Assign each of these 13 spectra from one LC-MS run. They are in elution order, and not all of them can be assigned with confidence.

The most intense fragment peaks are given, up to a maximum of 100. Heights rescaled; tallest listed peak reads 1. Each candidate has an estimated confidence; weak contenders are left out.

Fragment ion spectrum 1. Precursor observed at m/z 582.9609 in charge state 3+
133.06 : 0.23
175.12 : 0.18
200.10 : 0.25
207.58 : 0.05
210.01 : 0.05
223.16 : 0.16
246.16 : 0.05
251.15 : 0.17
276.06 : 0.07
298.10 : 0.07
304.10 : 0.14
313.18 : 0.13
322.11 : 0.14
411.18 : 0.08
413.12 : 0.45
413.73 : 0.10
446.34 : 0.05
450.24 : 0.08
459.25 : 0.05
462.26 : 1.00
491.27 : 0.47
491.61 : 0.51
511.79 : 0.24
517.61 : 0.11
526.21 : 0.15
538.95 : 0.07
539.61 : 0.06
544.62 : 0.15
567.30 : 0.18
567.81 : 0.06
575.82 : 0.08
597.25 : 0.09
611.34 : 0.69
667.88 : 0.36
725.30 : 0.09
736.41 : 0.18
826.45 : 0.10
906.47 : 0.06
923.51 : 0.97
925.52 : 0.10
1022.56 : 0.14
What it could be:
1. DC(cam)HLAQVPSH(cam)TVVAR: 0.70
Annotation: {"y8 2+": 462.26, "y8": 923.51, "y11 2+": 611.34, "y13 3+ 13C": 491.61, "y13 3+": 491.27, "b3": 413.12, "y12 2+": 667.88, "internal AQ": 200.10, "y9 2+": 511.79, "y10-NH3 2+": 567.30, "y13 2+": 736.41, "y1": 175.12, "internal HL": 251.15, "internal HL-CO": 223.16, "y14 3+": 544.62, "b4": 526.21, "y9": 1022.56, "internal LAQ": 313.18, "y7": 826.45, "y7 2+": 413.73, "b6": 725.30, "b5": 597.25, "y10 2+": 575.82, "internal HLAQ": 450.24, "internal C(cam)HL": 411.18, "internal C(cam)H": 298.10, "b2": 276.06, "y8-NH3": 906.47, "y2": 246.16}

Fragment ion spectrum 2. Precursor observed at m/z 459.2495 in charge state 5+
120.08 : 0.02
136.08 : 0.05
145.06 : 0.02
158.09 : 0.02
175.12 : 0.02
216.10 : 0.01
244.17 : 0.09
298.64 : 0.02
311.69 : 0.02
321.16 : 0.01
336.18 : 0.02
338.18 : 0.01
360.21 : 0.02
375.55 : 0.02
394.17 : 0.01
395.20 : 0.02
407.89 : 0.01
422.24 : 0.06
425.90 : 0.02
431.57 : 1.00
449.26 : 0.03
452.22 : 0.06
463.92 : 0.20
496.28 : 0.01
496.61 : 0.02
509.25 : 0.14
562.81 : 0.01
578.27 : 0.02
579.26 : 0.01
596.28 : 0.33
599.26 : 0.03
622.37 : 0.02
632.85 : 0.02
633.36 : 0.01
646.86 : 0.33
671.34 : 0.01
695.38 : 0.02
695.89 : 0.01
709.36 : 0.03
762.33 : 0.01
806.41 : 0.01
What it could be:
1. (cam)-KREEAPSLRPAPPPISGGGYR: 0.40
2. KRE(cam)EAPSLRPAPPPISGGGYR: 0.15
3. KREE(cam)APSLRPAPPPISGGGYR: 0.15
The site of the modification is ambiguous.
Annotation under the best match: {"b11 3+": 431.57, "b11 2+": 646.86, "y6": 596.28, "b12 3+": 463.92, "y5": 509.25, "y4": 452.22, "imm Y": 136.08, "y7": 709.36, "y3": 395.20, "b5 2+": 336.18, "y1": 175.12, "b9 3+": 375.55, "internal SG": 145.06, "y6 2+": 298.64, "b12 2+": 695.38, "y6-H2O": 578.27, "internal PSLRPA": 622.37, "y1-NH3": 158.09, "b13 3+ 13C": 496.61, "b5": 671.34, "y8": 806.41, "b10 3+": 407.89, "b13 3+": 496.28, "y2": 338.18, "b9 2+": 562.81, "y2-NH3": 321.16}

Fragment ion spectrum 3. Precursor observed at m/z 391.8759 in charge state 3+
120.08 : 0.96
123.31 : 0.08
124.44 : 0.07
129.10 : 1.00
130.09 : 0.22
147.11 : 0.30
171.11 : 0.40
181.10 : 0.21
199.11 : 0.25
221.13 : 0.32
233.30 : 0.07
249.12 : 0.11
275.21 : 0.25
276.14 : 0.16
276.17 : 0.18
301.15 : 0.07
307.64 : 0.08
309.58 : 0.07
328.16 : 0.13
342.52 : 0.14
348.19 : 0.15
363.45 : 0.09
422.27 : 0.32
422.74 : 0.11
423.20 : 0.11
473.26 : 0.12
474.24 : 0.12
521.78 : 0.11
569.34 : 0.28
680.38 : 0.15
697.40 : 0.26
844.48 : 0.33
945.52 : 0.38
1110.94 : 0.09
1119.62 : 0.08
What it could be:
1. MPTFQFFKK: 0.99
Annotation: {"y1-H2O": 129.10, "imm F": 120.08, "internal PT-CO": 171.11, "y7": 945.52, "y6": 844.48, "y3": 422.27, "internal TF-CO": 221.13, "y1": 147.11, "y4": 569.34, "y5": 697.40, "y2": 275.21, "internal PT": 199.11, "y1-NH3": 130.09, "internal PT-H2O": 181.10, "internal FK": 276.17, "internal FQ": 276.14, "y5-NH3": 680.38, "y8 3+": 348.19, "y7 2+": 473.26, "internal PTFQ": 474.24, "y6 2+": 422.74, "y8 2+": 521.78, "internal TF": 249.12}

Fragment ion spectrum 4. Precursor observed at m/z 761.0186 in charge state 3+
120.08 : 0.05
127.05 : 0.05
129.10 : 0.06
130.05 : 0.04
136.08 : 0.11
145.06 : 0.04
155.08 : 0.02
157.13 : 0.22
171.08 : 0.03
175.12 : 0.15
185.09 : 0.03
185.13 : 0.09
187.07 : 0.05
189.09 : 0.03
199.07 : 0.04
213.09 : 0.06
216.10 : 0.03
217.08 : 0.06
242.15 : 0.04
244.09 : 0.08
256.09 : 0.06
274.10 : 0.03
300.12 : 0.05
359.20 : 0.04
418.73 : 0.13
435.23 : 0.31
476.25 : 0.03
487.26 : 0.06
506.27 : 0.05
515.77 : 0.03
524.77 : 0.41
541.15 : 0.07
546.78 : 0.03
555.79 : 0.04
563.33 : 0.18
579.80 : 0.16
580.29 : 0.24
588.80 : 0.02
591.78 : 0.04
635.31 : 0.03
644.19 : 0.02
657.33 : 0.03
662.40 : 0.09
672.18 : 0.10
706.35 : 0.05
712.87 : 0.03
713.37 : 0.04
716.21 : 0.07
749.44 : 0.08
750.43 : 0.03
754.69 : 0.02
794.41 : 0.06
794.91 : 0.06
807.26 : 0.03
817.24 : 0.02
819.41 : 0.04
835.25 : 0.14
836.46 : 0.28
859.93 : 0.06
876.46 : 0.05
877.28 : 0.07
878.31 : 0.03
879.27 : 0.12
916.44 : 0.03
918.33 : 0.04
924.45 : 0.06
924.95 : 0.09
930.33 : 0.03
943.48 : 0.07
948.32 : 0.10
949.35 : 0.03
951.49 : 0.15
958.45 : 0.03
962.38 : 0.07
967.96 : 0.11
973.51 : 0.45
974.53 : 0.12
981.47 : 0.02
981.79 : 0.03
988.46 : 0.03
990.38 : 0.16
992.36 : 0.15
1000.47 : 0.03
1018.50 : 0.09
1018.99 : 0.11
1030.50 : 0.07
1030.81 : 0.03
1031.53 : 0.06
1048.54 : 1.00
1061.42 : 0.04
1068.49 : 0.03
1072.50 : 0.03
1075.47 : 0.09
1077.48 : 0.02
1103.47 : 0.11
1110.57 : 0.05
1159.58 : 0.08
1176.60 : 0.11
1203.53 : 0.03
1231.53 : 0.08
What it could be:
1. GGETSEMYLIQPDSSVKPYR with an aluminium ion in place of three protons (+23.958 Da); the site is not settled: 0.90
Annotation: {"y9": 1048.54, "y9 2+": 524.77, "y3": 435.23, "y7": 836.46, "y10-NH3 2+": 580.29, "y4": 563.33, "y10-H2O 2+": 579.80, "y1": 175.12, "y8": 951.49, "b9": 992.36, "y7 2+": 418.73, "b8": 879.27, "imm Y": 136.08, "y10": 1176.60, "y5": 662.40, "y10-NH3": 1159.58, "b3": 244.09, "b7": 716.21, "internal PD": 213.09, "internal PDS": 300.12, "internal GE": 187.07, "internal IQ": 242.15, "y9-H2O 2+": 515.77, "y15-H2O 2+": 916.44, "internal TS-H2O": 171.08, "internal TS": 189.09, "internal PD-CO": 185.09, "a3": 216.10, "y8 2+": 476.25, "y10 2+": 588.80}

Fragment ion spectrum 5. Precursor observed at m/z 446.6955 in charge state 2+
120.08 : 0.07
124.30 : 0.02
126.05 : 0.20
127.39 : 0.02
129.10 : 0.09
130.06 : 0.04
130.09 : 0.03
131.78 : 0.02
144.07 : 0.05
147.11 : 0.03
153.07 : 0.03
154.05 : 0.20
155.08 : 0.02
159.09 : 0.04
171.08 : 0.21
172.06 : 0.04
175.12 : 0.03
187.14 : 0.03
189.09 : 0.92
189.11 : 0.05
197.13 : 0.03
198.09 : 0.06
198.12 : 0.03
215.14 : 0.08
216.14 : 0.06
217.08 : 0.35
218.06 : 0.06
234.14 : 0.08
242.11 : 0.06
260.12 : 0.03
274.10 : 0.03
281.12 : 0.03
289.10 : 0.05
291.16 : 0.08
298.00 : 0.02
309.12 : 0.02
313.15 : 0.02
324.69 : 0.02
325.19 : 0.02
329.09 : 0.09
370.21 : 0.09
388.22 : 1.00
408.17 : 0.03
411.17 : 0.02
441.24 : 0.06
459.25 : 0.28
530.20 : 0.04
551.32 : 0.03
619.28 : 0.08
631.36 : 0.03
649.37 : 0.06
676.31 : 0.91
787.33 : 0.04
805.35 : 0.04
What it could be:
1. SEGC(cam)APGSK: 0.99
Annotation: {"y4": 388.22, "a2": 189.09, "y7": 676.31, "b2": 217.08, "y5": 459.25, "y4-H2O": 370.21, "y1-H2O": 129.10, "y2": 234.14, "y6": 619.28, "y3": 291.16, "y5-H2O": 441.24, "internal GC(cam)": 218.06, "internal PGS": 242.11, "internal GC(cam)A": 289.10, "y8-H2O": 787.33, "y8": 805.35, "y1": 147.11, "y1-NH3": 130.09, "b3": 274.10, "internal APGS": 313.15, "internal PG": 155.08}

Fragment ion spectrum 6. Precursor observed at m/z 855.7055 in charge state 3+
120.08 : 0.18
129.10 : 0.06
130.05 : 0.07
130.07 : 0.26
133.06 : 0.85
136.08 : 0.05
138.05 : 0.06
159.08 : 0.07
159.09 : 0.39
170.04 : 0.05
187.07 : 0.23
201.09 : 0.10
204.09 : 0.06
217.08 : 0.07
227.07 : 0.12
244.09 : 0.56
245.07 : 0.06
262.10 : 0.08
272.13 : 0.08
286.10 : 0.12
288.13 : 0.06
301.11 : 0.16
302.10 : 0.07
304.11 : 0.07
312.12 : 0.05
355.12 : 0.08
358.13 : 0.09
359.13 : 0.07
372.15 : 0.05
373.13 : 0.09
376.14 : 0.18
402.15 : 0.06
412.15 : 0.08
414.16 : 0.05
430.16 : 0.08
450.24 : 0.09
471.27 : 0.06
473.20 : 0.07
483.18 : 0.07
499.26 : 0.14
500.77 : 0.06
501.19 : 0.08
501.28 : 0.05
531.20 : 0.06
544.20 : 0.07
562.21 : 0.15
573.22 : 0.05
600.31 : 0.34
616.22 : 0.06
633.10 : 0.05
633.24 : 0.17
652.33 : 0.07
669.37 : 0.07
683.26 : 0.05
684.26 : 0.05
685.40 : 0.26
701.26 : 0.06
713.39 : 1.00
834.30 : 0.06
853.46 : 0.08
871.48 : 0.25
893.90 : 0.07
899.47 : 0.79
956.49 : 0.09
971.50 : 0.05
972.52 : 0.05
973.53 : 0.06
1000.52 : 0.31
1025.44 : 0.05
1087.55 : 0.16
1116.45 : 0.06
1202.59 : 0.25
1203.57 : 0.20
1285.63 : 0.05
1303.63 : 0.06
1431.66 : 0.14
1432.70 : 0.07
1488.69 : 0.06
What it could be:
1. RDNLTLWTSDTQGDEAEAGEGGEN: 0.99
Annotation: {"b6": 713.39, "y1": 133.06, "b7": 899.47, "y2-H2O": 244.09, "imm W": 159.09, "b5": 600.31, "b8": 1000.52, "a6": 685.40, "b10": 1202.59, "a7": 871.48, "internal GE": 187.07, "y4": 376.14, "y7": 633.24, "b9": 1087.55, "y3-H2O": 301.11, "y6": 562.21, "b4": 499.26, "b12": 1431.66, "internal TSD-H2O": 286.10, "internal EA": 201.09, "internal GDEA": 373.13, "b7 2+": 450.24, "y4-H2O": 358.13, "y2": 262.10, "b2": 272.13, "y6-H2O": 544.20, "b16-NH3 2+": 893.90, "internal GE-CO": 159.08, "y3-NH3": 302.10, "b11 2+": 652.33, "internal DT": 217.08, "y4-NH3": 359.13, "internal TSD": 304.11, "y7-NH3": 616.22, "b13": 1488.69, "y2-NH3": 245.07, "a8 13C": 973.53, "b11": 1303.63, "internal WT": 288.13, "a4": 471.27, "b8 2+": 500.77, "b11-H2O": 1285.63, "a8": 972.52}

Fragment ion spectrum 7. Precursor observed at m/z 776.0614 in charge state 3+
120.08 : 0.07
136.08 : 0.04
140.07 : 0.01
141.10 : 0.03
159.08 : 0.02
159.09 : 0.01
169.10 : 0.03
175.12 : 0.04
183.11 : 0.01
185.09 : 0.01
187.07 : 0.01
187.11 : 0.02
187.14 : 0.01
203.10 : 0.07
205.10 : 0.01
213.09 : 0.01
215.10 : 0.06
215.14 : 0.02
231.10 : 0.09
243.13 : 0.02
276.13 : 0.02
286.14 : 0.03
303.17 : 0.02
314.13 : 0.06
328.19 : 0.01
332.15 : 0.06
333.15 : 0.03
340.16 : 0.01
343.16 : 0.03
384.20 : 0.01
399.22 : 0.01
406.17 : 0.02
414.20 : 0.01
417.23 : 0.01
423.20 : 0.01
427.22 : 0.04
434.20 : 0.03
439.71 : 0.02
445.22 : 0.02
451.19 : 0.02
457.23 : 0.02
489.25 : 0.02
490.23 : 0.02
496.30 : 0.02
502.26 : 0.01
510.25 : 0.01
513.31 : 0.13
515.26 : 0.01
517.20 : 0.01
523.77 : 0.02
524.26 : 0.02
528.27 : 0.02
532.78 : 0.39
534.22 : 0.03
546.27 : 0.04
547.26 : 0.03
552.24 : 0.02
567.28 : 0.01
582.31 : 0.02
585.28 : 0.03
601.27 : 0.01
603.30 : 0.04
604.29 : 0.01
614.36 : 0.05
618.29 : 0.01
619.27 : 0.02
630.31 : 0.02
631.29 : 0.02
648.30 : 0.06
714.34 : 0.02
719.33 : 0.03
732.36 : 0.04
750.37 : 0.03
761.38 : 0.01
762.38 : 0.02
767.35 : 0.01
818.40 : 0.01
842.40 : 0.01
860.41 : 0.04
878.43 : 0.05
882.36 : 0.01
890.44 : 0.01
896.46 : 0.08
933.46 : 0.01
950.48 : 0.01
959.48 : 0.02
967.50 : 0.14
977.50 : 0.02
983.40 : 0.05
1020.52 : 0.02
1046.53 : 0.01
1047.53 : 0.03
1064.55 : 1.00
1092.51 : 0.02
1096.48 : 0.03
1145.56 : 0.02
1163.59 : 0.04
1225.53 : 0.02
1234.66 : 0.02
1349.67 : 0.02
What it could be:
1. TETITGFQVDAVPAN(-nh3)GQTPIQR: 0.45
2. TETITGFQVDAVPANGQ(-nh3)TPIQR: 0.25
The site of the modification is ambiguous.
Annotation under the best match: {"y10": 1064.55, "y10 2+": 532.78, "y9": 967.50, "y4": 513.31, "b2": 231.10, "y8": 896.46, "a2": 203.10, "imm F": 120.08, "internal VD": 215.10, "b3": 332.15, "b3-H2O": 314.13, "y5": 614.36, "b8": 878.43, "parent 2+": 1163.59, "b7-H2O": 732.36, "y1": 175.12, "b4-H2O": 427.22, "b8-H2O": 860.41, "b5": 546.27, "b6": 603.30, "y10-NH3": 1047.53, "b7": 750.37, "internal TGFQ": 434.20, "internal QVD": 343.16, "internal GFQ": 333.15, "internal VDA": 286.14, "b6-H2O": 585.28, "internal PA-CO": 141.10, "internal PA": 169.10, "b5-H2O": 528.27, "b11-H2O": 1145.56, "y13": 1349.67, "internal VD-CO": 187.11, "b10": 1092.51, "internal PAN(-nh3)GQT": 552.24, "y10-H2O 2+": 523.77, "y2": 303.17, "y10-NH3 2+": 524.26, "internal FQ": 276.13, "internal PAN(-nh3)GQ": 451.19, "internal TI": 215.14, "b4": 445.22, "b9-H2O": 959.48, "internal FQVD": 490.23, "b9": 977.50, "y12": 1234.66, "y11 2+": 582.31, "internal TG": 159.08, "y10-H2O": 1046.53, "y9-NH3": 950.48, "b2-H2O": 213.09, "a4": 417.23, "internal QVDA": 414.20, "internal DA": 187.07, "internal GF": 205.10}

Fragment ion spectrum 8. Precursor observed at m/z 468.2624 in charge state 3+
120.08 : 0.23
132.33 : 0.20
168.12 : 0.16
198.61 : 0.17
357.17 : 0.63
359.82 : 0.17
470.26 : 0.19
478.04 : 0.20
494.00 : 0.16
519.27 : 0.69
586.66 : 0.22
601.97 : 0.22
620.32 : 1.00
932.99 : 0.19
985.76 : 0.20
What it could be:
1. LNELVTLTC(cam)LAR: 0.90
Annotation: {"y5": 620.32, "y4": 519.27, "b3": 357.17, "b4": 470.26}

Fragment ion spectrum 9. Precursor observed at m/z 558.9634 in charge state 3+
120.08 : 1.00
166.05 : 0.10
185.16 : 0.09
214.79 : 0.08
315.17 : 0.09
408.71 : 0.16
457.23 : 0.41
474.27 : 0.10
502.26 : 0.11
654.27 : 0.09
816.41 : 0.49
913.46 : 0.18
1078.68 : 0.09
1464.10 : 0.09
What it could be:
1. APSVFIFPPSDEQLK: 0.60
Annotation: {"imm F": 120.08, "y7": 816.41, "y8 2+": 457.23, "y8": 913.46, "y7 2+": 408.71, "b5": 502.26, "a5": 474.27, "internal PPSDEQ": 654.27}

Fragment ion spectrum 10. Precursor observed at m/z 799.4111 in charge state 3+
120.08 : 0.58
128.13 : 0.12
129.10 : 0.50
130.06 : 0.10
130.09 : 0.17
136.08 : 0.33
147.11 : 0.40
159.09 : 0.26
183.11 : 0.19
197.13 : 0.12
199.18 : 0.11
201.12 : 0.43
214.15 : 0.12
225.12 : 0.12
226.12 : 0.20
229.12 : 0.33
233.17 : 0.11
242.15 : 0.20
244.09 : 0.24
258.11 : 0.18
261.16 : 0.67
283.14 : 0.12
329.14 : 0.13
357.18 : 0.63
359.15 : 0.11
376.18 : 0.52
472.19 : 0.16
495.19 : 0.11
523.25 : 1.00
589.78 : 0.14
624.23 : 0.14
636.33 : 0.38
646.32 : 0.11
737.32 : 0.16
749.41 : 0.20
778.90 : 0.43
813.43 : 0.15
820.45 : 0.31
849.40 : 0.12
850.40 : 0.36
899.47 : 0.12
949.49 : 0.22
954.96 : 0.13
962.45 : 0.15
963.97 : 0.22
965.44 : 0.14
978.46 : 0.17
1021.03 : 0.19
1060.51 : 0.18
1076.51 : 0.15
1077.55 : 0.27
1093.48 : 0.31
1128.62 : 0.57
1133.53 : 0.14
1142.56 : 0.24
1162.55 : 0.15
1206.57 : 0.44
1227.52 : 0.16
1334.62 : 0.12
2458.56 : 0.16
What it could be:
1. IDQLEGDH(cam)QLIQEALIFDNK: 0.85
Annotation: {"y4": 523.25, "y2": 261.16, "b3": 357.18, "imm F": 120.08, "y3": 376.18, "y1-H2O": 129.10, "b10": 1206.57, "a2": 201.12, "y1": 147.11, "y5": 636.33, "b2": 229.12, "b9": 1093.48, "y7": 820.45, "y9": 1077.55, "internal DQ": 244.09, "y8": 949.49, "y16 2+": 963.97, "y6": 749.41, "internal QL": 242.15, "y9-NH3": 1060.51, "internal QE": 258.11, "y1-NH3": 130.09, "y13 2+": 813.43, "y19-NH3 2+": 1133.53, "b8": 965.44, "internal QEA": 329.14, "y16-H2O 2+": 954.96, "y15 2+": 899.47, "internal QL-CO": 214.15, "y3-NH3": 359.15}

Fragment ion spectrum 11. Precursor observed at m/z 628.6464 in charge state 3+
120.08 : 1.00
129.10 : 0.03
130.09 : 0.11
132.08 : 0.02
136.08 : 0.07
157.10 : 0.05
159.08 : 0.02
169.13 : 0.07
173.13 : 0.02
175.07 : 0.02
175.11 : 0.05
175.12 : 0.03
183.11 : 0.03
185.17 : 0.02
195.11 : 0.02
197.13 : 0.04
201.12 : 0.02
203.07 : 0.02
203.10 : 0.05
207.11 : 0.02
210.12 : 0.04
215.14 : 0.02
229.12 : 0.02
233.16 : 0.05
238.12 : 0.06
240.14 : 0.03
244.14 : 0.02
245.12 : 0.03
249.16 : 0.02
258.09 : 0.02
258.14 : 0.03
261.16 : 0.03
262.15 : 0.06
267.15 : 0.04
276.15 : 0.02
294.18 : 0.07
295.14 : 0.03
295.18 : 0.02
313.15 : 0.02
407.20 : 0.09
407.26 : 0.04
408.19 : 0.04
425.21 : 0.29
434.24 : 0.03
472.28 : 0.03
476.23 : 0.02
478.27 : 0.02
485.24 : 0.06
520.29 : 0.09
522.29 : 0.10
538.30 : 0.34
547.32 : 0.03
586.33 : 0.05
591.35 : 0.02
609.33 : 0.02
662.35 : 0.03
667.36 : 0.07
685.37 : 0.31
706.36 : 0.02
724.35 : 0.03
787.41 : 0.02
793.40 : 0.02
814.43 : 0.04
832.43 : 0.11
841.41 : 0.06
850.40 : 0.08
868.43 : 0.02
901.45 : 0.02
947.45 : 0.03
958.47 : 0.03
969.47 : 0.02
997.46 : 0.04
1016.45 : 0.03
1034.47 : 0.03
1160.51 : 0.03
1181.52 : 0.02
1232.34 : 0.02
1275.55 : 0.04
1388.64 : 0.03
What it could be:
1. TTPPVLDSDGS(-h2o)FFLYSR: 0.70
2. TTPPVLD(-h2o)SDGSFFLYSR: 0.05
3. TTPPVLDS(-h2o)DGSFFLYSR: 0.05
4. TTPPVLDSD(-h2o)GSFFLYSR: 0.05
The site of the modification is ambiguous.
Annotation under the best match: {"imm F": 120.08, "y4": 538.30, "y5": 685.37, "y3": 425.21, "y6": 832.43, "internal PPVLD": 522.29, "y4-H2O": 520.29, "y3-H2O": 407.20, "internal PPV": 294.18, "imm Y": 136.08, "internal PV-CO": 169.13, "y5-H2O": 667.36, "y2": 262.15, "y15 2+": 841.41, "a2": 175.11, "b2": 203.10, "internal FL-CO": 233.16, "internal PV": 197.13, "y6-H2O": 814.43, "internal FF-CO": 267.15, "y3-NH3": 408.19, "internal PPVL": 407.26, "y11": 1275.55, "y2-NH3": 245.12, "internal FL": 261.16, "y12": 1388.64, "y1": 175.12, "b11-H2O": 1034.47, "y8": 958.47, "internal FF": 295.14, "internal DS": 203.07, "b5-H2O": 478.27, "y7": 901.45, "internal LD": 229.12, "y2-H2O": 244.14, "internal LD-CO": 201.12, "b8-H2O": 793.40, "internal PP": 195.11, "internal DS-CO": 175.07, "b6-H2O": 591.35}

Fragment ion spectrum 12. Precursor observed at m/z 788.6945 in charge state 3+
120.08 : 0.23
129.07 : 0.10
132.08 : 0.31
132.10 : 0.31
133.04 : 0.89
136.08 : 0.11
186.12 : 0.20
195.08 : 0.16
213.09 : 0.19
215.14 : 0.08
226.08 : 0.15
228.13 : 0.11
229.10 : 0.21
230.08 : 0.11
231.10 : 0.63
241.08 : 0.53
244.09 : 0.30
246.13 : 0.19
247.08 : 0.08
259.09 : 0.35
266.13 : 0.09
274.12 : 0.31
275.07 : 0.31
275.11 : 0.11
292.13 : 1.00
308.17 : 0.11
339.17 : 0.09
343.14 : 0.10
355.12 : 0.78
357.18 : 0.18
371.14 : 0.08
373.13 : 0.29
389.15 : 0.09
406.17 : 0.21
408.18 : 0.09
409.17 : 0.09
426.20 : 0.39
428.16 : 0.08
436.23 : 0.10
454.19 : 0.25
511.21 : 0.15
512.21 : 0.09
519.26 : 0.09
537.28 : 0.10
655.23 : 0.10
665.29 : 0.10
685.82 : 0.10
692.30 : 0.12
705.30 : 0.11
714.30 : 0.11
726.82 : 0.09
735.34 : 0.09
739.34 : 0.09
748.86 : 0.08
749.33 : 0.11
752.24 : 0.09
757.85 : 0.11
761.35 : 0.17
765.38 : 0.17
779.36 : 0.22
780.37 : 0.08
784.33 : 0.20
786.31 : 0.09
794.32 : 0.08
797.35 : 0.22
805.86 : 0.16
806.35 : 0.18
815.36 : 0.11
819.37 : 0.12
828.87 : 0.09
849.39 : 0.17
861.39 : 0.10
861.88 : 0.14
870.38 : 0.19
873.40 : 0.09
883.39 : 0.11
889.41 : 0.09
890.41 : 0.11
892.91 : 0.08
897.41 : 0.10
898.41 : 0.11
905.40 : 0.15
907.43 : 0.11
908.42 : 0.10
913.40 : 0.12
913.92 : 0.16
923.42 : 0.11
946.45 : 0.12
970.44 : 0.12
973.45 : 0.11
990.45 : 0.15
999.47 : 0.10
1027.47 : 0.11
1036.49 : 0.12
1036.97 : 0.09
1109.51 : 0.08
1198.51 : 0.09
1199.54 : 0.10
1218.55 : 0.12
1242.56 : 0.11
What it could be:
1. EENVGLHQTLDQTLNELNC(cam)I with an aluminium ion in place of three protons (+23.958 Da); the site is not settled: 0.40
Annotation: {"y2": 292.13, "imm C(cam)": 133.04, "b3-H2O": 355.12, "a2": 231.10, "b2-H2O": 241.08, "b2": 259.09, "y1": 132.10, "y2-H2O": 274.12, "b3": 373.13, "b4-H2O": 454.19, "b7": 779.36, "y3": 406.17, "internal LNE": 357.18, "b7-H2O": 761.35, "b5-H2O": 511.21, "b9-H2O": 990.45, "y14 2+": 861.88, "b8": 907.43, "internal GLH": 308.17, "b16 2+": 923.42, "internal GLHQ": 436.23, "y4": 519.26, "internal LNE-H2O": 339.17, "b8-H2O": 889.41, "b18 2+": 1036.97, "y3-NH3": 389.15, "y19-NH3 2+": 1109.51}

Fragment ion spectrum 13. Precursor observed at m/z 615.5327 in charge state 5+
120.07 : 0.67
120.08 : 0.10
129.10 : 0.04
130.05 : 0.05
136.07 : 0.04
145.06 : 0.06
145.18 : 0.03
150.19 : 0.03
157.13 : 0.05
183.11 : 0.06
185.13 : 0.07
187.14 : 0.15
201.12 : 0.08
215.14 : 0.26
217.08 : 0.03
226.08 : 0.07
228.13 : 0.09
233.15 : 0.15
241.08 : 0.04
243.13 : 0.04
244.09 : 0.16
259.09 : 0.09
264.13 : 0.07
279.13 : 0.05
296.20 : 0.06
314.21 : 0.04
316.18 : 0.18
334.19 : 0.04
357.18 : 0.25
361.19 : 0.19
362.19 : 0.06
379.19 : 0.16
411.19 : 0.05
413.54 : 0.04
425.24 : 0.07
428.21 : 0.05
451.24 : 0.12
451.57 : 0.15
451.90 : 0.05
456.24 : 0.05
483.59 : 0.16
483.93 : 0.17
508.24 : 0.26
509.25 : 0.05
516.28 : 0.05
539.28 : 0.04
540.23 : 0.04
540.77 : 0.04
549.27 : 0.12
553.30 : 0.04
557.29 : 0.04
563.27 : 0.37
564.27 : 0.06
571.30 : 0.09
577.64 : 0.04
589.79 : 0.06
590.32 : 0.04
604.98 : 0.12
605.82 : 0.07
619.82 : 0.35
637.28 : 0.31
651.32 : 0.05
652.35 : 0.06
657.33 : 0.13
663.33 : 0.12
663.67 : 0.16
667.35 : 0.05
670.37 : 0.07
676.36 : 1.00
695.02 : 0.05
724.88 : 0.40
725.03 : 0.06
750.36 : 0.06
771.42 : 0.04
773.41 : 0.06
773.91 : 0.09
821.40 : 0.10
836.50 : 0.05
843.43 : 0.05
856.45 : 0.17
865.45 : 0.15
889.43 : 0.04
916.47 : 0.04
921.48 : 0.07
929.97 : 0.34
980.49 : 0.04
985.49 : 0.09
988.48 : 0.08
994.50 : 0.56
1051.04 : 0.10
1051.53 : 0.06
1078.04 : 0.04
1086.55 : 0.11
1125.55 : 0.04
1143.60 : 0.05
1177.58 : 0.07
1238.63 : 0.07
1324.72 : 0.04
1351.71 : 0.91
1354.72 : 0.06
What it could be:
1. SGNTFRPEVHLLPPPSEELALNELVTLT: 0.99
Annotation: {"b12 2+": 676.36, "b12": 1351.71, "y1": 120.07, "b18 2+": 994.50, "b13 2+": 724.88, "b10 2+": 563.27, "b11 2+": 619.82, "b17 2+": 929.97, "internal PPPSEE": 637.28, "internal PPPSE": 508.24, "y2-H2O": 215.14, "internal LNE": 357.18, "y3-H2O": 316.18, "b13 3+ 13C": 483.93, "b16-H2O 2+": 856.45, "internal NE": 244.09, "b13 3+": 483.59, "b12 3+ 13C": 451.57, "y2": 233.15, "b16 2+": 865.45, "b12 3+": 451.24, "b6": 663.33, "b20 2+": 1086.55, "b19 2+": 1051.04, "imm F": 120.08, "internal LN": 228.13, "internal EE": 259.09, "b14 2+ 13C": 773.91, "b18-H2O 2+": 985.49, "b9": 988.48, "internal VT": 201.12, "b11": 1238.63, "internal NE-H2O": 226.08, "internal LA": 185.13, "internal LVT-H2O": 296.20, "b2": 145.06, "b14 2+": 773.41, "internal VT-H2O": 183.11, "internal NELV": 456.24, "internal LA-CO": 157.13, "b23 3+": 843.43, "internal ALNE": 428.21, "b12-H2O 2+": 667.35, "internal PPSE": 411.19, "b10": 1125.55, "internal EE-H2O": 241.08, "y7-H2O": 771.42, "internal LVT": 314.21, "b20-NH3 2+": 1078.04, "y3": 334.19, "internal PPSEE": 540.23, "b11 3+": 413.54, "b8": 889.43, "internal EL": 243.13, "internal SE": 217.08}

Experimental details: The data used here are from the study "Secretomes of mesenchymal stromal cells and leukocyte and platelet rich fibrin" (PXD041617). Material from Homo sapiens was analysed. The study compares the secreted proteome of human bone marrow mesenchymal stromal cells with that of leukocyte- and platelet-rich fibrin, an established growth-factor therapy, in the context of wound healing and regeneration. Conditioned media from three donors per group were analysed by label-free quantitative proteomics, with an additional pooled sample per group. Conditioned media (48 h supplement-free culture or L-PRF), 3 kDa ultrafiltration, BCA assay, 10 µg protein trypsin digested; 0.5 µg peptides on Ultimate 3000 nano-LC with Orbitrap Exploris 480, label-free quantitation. Sample details: material: L-PRF conditioned medium; extract: conditioned medium, 3 kDa ultrafiltration. Protease for the digest: trypsin. Fragmentation by HCD.